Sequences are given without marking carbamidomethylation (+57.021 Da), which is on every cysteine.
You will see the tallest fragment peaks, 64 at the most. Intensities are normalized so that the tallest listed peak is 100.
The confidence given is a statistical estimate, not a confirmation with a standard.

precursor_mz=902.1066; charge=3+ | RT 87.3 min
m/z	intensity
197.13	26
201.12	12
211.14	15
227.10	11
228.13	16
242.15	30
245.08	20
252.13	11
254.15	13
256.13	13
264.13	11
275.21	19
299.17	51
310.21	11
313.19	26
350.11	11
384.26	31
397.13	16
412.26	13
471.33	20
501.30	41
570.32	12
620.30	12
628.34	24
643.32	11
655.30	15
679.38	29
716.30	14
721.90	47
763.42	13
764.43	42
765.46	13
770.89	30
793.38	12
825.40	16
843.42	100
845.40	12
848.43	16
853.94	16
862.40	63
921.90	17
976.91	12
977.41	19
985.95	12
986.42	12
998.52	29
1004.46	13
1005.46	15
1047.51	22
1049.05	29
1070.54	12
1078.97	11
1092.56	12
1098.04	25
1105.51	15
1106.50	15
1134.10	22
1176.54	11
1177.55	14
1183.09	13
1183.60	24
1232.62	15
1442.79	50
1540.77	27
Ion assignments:
ion	m/z
y2 +KK	275.21
y4 +PE	501.30
y7 +PPS(ph)	862.40
y10 +KEL	1232.62
y13 +PPN	1540.77
y13^2+	770.89
b3 +AAV	242.15
b4 +G	299.17
b5 +L	412.26
b7 +TG	570.32
y7-H3PO4	764.43
y13-H3PO4	1442.79
y13-H3PO4^2+	721.90
y19-H3PO4^2+	1047.51
y20-H3PO4^2+	1098.04
y22-H3PO4^2+	1183.09
a5	384.26
internal AVG	228.13
internal AT(ph)P	350.11
internal PPNKEL	679.38
internal PPS(ph)PEK	716.30
y22-H3PO4^2+ 13C	1183.60
Interpretation: AAVGLTGNDIAT(ph)PPNKELPPS(ph)PEKK (fairly confident)
Modified residues: phosphorylation on T12 and phosphorylation on S21
Chemical formula: C112H188N30O43P2
Calculated mass: 2703.2922 Da
Share of listed intensity explained: 46%
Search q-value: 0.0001
Protein: Microtubule-associated protein 4 (Map4, Q5M7W5)
Protein positions: 648-672

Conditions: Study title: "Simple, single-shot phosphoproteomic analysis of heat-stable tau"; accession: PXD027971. Species in the dataset: Macaca mulatta and Rattus norvegicus. Proteolysis was carried out with trypsin. Note that the instrument was Q Exactive.